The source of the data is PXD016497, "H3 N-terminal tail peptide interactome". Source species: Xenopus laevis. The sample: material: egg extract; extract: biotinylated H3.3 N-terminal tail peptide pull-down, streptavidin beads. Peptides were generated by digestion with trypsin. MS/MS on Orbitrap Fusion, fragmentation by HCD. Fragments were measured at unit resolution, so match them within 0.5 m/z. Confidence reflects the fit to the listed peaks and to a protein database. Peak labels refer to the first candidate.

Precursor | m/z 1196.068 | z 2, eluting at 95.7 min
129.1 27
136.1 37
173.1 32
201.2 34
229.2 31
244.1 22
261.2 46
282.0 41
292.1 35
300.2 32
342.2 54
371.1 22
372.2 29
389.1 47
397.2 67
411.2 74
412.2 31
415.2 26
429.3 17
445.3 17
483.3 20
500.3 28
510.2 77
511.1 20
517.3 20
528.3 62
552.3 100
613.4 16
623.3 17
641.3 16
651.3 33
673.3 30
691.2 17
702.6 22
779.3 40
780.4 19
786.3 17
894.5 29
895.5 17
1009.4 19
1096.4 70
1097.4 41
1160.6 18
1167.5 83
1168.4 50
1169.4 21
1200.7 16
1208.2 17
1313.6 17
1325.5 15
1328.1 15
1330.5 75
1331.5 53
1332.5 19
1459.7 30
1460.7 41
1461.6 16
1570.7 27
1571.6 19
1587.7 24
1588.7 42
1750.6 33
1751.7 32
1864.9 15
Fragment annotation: y2 +NK = 261.2, y3 +Q = 389.1, y4 +Y = 552.3, y5 +V = 651.3, y6 +Q = 779.3, y7 +D = 894.5, y8 +D = 1009.4, y9 +S = 1096.4, y10 +A = 1167.5, y11 +Y = 1330.5, y12 +E = 1459.7, y13 +Q = 1587.7, y14 +Y = 1750.6, b2 +LD = 229.2, b3 +L = 342.2, b4 +S = 429.3, b5 +V = 528.3, b6 +L = 641.3, y1-H2O = 129.1, y2-NH3 = 244.1, y3-H2O = 371.1, y3-NH3 = 372.2, y11-NH3 = 1313.6, y13-NH3 = 1570.7, b4-H2O = 411.2, b5-H2O = 510.2, b6-H2O = 623.3, b7-H2O = 786.3, a2 = 201.2, a5 = 500.3, a6 = 613.4, imm. Y = 136.1, b5-H2O 13C = 511.1, y6 13C = 780.4, y7 13C = 895.5, y9 13C = 1097.4, y10 13C = 1168.4, y11 13C = 1331.5, y13-NH3 13C = 1571.6, y14 13C = 1751.7
ID: LDLSVLYQEYASDDQVYQNK
Certainty: 0.99
PTMs: none; Calculated mass: 2390.1278 Da; Share of listed intensity explained: 71%; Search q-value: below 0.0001; Precursor neutral mass: 2390.121 Da; Stretches of unproven order: L1-D2, N19-K20